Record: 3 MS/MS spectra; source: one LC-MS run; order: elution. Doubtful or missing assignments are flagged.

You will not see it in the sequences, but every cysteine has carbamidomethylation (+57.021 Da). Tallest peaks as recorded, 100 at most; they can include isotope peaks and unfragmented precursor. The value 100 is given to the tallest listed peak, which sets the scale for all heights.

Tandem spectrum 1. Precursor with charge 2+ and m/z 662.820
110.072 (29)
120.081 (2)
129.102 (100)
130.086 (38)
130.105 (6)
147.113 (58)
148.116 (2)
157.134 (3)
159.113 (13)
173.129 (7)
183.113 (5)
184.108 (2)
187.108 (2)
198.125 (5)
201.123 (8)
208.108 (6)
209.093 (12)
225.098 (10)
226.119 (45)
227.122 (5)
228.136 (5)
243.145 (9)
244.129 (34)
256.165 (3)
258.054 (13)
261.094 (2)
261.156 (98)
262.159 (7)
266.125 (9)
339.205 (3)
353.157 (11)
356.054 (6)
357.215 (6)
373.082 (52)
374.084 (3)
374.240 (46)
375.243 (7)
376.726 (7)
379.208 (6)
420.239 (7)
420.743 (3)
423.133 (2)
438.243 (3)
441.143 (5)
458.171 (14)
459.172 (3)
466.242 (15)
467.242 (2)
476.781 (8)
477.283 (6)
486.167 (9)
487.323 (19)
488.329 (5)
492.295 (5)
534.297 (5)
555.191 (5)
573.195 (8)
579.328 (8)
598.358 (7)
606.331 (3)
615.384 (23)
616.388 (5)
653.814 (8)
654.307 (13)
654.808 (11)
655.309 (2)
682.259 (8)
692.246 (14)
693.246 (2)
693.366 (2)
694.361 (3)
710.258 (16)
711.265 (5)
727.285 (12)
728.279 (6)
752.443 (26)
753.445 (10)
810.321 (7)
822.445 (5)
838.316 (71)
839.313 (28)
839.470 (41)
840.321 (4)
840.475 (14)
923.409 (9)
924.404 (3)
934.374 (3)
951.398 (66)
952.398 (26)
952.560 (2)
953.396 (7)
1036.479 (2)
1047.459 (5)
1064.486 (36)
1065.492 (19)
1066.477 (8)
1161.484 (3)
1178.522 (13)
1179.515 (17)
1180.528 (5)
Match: CN(-nh3)DLSHQILNK, probability 90%
Marked peaks:
* 110.07 = imm(H)
* 129.10 = y1-H2O
* 130.09 = y1-NH3
* 130.11 = y1-H2O 13C
* 147.11 = y1
* 148.12 = y1 13C
* 173.13 = internal-LS-CO
* 183.11 = internal-LS-H2O
* 201.12 = internal-LS
* 225.10 = internal-SH
* 228.14 = internal-LN
* 243.15 = y2-H2O
* 244.13 = y2-NH3
* 258.05 = b2
* 261.16 = y2
* 262.16 = y2 13C
* 266.13 = internal-HQ
* 353.16 = internal-SHQ
* 356.05 = b3-NH3
* 357.22 = y3-NH3
* 373.08 = b3
* 374.08 = b3 13C
* 374.24 = y3
* 375.24 = y3 13C
* 376.73 = y6++
* 379.21 = internal-HQI
* 420.24 = y7++
* 420.74 = y7++ 13C
* 458.17 = a4
* 459.17 = a4 13C
* 466.24 = internal-LSHQ
* 467.24 = internal-LSHQ 13C
* 476.78 = y8++
* 477.28 = y8++ 13C
* 486.17 = b4
* 487.32 = y4
* 488.33 = y4 13C
* 492.30 = internal-HQIL
* 534.30 = y9++
* 555.19 = b5-H2O
* 573.20 = b5
* 598.36 = y5-NH3
* 615.38 = y5
* 616.39 = y5 13C
* 653.81 = precursor-H2O++
* 654.31 = precursor-NH3++
* 654.81 = precursor-NH3++ 13C
* 655.31 = precursor-NH3++ 13C2
* 682.26 = a6
* 692.25 = b6-H2O
* 693.25 = b6-H2O 13C
* 710.26 = b6
* 711.27 = b6 13C
* 752.44 = y6
* 753.45 = y6 13C
* 810.32 = a7
* 822.45 = y7-NH3
* 838.32 = b7
* 839.31 = b7 13C
* 839.47 = y7
* 840.32 = b7 13C2
* 840.48 = y7 13C
* 923.41 = a8
* 924.40 = a8 13C
* 934.37 = b8-NH3
* 951.40 = b8
* 952.40 = b8 13C
* 952.56 = y8
* 953.40 = b8 13C2
* 1047.46 = b9-NH3
* 1064.49 = b9
* 1065.49 = b9 13C
* 1161.48 = b10-NH3
* 1178.52 = b10

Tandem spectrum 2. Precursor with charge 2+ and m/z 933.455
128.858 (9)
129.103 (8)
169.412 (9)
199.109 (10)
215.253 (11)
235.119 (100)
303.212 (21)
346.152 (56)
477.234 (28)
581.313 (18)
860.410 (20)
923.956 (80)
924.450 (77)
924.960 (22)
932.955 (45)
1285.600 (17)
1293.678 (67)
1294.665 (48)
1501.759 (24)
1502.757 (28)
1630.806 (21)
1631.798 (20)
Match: HPESCYNLGIIYDRK selected as M+1, probability 90%
Marked peaks:
* 129.10 = y1-H2O
* 235.12 = b2
* 303.21 = y2
* 346.15 = b3-H2O
* 581.31 = y4
* 923.96 = precursor-H2O++
* 924.45 = precursor-H2O++ 13C
* 924.96 = precursor-H2O++ 13C2
* 932.96 = precursor++
* 1501.76 = y12
* 1502.76 = y12 13C
* 1630.81 = y13
* 1631.80 = y13 13C

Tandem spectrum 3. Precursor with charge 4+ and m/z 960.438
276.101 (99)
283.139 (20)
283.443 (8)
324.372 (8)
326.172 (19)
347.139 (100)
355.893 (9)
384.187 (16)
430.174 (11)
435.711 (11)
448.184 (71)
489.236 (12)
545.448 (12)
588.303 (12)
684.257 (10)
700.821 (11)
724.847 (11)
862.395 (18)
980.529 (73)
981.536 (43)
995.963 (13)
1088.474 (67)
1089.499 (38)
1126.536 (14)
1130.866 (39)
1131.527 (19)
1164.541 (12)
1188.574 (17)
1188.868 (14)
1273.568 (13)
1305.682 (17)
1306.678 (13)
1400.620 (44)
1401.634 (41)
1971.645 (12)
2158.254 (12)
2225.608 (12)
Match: M(ox)QATPLDYVQEPSKEESQEETPTNPESNKGDENV selected as M+2, probability 55%
Marked peaks:
* 276.10 = b2
* 283.14 = b3-CH4SO
* 326.17 = internal-PLD
* 347.14 = b3
* 384.19 = b4-CH4SO
* 430.17 = b4-H2O
* 448.18 = b4
* 489.24 = internal-PLDY
* 588.30 = internal-PLDYV
* 700.82 = y13++
* 862.40 = y8
* 1088.47 = y10
* 1400.62 = y13
* 1401.63 = y13 13C

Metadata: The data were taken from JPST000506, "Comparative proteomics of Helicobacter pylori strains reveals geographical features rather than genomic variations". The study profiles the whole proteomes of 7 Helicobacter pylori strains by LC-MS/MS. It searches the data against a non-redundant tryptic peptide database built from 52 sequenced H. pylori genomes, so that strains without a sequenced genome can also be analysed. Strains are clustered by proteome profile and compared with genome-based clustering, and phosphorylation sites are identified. Experimental condition: organism: Helicobacter pylori. Peptides were generated by digestion with trypsin.